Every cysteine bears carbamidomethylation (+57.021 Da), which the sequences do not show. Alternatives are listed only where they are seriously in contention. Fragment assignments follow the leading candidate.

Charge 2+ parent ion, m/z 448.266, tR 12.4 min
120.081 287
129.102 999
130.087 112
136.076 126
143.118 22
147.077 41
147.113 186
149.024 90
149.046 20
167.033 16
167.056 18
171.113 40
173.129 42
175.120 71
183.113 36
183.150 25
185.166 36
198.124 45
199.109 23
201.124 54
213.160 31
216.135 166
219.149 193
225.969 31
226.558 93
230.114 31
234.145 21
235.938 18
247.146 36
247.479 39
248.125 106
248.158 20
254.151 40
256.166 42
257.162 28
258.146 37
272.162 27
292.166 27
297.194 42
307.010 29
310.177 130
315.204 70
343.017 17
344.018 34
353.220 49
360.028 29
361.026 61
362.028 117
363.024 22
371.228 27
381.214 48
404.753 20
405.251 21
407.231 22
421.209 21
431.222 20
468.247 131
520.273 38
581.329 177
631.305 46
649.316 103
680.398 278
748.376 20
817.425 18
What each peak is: 147.113 y1 +K; 310.177 y2 +Y; 381.214 y3 +A; 468.247 y4 +S; 581.329 y5 +I; 680.398 y6 +V; 404.753 y7^2 +K; 216.135 b2 +SK; 315.204 b3 +V; 129.102 y1-18; 130.087 y1-17; 292.166 y2-18; 198.124 b2-18; 199.109 b2-17; 297.194 b3-18; 254.151 internal ISA-18; 272.162 internal ISA; 371.228 internal VISA; 136.076 imm. Y
Top candidate: SKVISAYK (0.99)
Mods: none
Formula: C41H70N10O12
Calculated monoisotopic mass: 894.5175 Da
Explained intensity: 55%
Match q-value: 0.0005
Observed mass: 894.517 Da

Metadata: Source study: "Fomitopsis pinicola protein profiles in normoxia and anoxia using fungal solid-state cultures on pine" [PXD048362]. The sample originates from Fomitopsis pinicola. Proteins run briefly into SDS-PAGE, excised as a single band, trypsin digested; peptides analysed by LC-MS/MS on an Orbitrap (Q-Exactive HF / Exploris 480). Proteins were proteolysed with trypsin. Acquisition was done on Orbitrap Exploris 480.